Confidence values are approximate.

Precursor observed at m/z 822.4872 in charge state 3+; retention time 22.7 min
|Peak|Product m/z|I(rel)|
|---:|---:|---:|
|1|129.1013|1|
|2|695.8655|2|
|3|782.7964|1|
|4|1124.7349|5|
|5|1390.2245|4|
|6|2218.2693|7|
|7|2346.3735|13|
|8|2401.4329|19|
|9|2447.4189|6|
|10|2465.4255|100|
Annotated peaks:
| m/z | ion |
|---|---|
| 1124.7349 | b9 |
| 2218.2693 | b19 |
| 2346.3735 | b20 |
| 2465.4255 | p |
Leading candidate: KRLRKAKKDAPPM[Oxidation]EKPEVVKT
Posterior probability: 0.60
Other contenders: another sequence or form, 0.40
Measured neutral mass: 2464.440 Da

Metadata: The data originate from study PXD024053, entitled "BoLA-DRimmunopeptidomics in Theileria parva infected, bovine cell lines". Material from Bos taurus was analysed. These are peptides measured without any protease digest.